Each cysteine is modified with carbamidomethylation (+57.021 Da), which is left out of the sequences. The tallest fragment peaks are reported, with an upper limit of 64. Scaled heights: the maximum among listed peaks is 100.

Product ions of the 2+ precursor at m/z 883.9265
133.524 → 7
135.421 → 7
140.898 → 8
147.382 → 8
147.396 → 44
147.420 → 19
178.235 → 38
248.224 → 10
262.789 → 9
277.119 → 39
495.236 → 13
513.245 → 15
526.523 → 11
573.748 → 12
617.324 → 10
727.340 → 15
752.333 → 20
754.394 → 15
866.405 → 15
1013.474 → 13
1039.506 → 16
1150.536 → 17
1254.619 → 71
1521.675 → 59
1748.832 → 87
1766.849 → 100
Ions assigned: 617.324 y5, 754.394 y6 +H, 1039.506 y9 +GLD, 1254.619 y11 +SQ, 277.119 b2 +EF, 513.245 b4 +VH, 1013.474 b9, 1150.536 b10 +H, 1521.675 b13 +EQN, 495.236 b4-H2O, 752.333 b13-H2O 2+, 1766.849 precursor
Best candidate: EFVHSQGLDHEQNVK
Estimated probability: 90%
Other possibilities: none in contention
Modified residues: none; Chemical formula: C76H115N23O26; Precursor error: +0.0 ppm; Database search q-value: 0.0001; Precursor neutral mass: 1765.838 Da

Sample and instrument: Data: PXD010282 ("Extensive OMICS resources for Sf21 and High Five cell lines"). Species in the dataset: Spodoptera frugiperda and Trichoplusia ni. Experimental condition: strain: High Five; material: cells; extract: tryptic peptides, high pH reversed-phase prefractionated; method: MaxQuant Andromeda peak list, HCD FTMS. Digestion was done with trypsin. Where isotope peaks gave a fragment's charge, it was converted to its singly charged m/z.